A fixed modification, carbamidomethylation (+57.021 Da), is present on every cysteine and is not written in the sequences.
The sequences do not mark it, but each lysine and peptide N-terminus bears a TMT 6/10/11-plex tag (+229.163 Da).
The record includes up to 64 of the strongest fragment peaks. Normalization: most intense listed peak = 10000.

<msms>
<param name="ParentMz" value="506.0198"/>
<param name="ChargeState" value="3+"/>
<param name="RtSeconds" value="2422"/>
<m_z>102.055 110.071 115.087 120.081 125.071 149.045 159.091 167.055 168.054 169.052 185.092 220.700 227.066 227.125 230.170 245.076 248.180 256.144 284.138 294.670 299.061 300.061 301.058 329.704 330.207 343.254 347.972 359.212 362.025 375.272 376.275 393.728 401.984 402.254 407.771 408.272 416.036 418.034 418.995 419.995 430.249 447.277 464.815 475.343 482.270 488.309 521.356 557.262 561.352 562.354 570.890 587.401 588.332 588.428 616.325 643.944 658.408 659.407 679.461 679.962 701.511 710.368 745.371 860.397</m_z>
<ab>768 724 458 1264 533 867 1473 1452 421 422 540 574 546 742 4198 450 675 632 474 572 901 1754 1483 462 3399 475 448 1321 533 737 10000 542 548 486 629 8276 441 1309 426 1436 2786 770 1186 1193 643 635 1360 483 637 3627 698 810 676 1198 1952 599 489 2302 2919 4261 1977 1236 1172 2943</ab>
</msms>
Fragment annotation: 376.275 (y1 +K) | 475.343 (y2 +V) | 588.428 (y3 +I) | 701.511 (y4 +I) | 587.401 (y6^2 +KD) | 343.254 (b1 +L) | 408.272 (b3^2 +KD) | 464.815 (b4^2 +I) | 521.356 (b5^2 +I) | 570.890 (b6^2 +V) | 230.170 (intact tag)
ID: LKDIIVK
Assignment confidence: low, 60%
Other candidates: IKDILVK, low, 40%
Probable second peptide in the scan: EAWEDPWK, 3+, precursor 506.94. Ions: 430.249 (b2) | 562.354 (y2) | 616.325 (b3) | 659.407 (y3) | 745.371 (b4) | 860.397 (b5)

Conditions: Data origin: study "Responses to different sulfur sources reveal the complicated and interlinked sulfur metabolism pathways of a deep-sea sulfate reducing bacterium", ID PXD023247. The sample material stems from Oceanidesulfovibrio marinus. The sample: run type: fraction series; strain: CS1; material: cells. The digest was prepared with trypsin. Fragmentation: HCD; instrument: Q Exactive Plus.